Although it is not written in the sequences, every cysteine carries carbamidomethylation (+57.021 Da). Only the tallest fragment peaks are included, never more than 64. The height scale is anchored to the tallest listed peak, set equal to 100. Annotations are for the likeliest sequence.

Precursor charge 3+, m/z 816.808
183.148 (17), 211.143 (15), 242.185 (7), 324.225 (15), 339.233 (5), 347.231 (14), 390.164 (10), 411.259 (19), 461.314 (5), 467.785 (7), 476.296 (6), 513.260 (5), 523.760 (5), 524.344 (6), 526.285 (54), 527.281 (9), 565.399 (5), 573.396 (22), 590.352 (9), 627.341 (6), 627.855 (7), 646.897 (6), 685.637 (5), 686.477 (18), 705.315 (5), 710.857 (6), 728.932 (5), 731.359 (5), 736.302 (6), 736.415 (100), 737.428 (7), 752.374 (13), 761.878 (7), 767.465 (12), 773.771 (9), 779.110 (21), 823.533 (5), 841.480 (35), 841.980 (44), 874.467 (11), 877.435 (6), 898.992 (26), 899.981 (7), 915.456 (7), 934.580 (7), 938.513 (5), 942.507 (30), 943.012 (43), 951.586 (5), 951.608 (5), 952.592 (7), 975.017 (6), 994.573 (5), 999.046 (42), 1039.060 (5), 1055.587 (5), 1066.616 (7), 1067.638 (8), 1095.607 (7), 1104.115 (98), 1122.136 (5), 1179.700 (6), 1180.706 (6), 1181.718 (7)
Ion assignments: 183.148 [int PI-28]; 211.143 [int PI]; 242.185 [b2]; 324.225 [int PII]; 339.233 [b3]; 347.231 [y3]; 390.164 [int PEY]; 411.259 [int PIIS]; 467.785 [y8-17^2+]; 476.296 [y8^2+]; 526.285 [int PIISD]; 565.399 [b5]; 573.396 [y5]; 590.352 [y10^2+]; 646.897 [y11^2+]; 686.477 [y6]; 731.359 [int PEYLLD]; 736.415 [y19^3+]; 767.465 [b7]; 779.110 [y20^3+]; 823.533 [y7]; 841.480 [y14^2+]; 841.980 [y14^2+ 13C]; 898.992 [y15^2+]; 934.580 [y8-17]; 938.513 [b16^2+]; 942.507 [y16^2+]; 943.012 [y16^2+ 13C]; 951.608 [y8]; 999.046 [y17^2+]; 1055.587 [y18^2+]; 1066.616 [y9]; 1095.607 [y19-17^2+]; 1104.115 [y19^2+]; 1179.700 [y10]; 1180.706 [y10 13C]; 1181.718 [y10 13C2]
Best hit: LKPIISDPEYLLDQHILISIK, 99%
Modified residues: none
Molecular formula: C115H190N26O32
Backbone bonds with an ion: 15 of 20
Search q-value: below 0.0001
Organism: Homo sapiens
Observed mass: 2447.402 Da
Residues the ladder does not order: P8-Y10, S19-K21

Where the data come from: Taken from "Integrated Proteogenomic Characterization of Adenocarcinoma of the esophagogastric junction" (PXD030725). The sample derives from Homo sapiens. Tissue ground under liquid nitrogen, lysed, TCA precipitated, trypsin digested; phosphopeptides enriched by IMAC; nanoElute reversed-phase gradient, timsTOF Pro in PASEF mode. Recorded for this sample: material: esophagogastric junction tissue. Proteins were proteolysed with trypsin.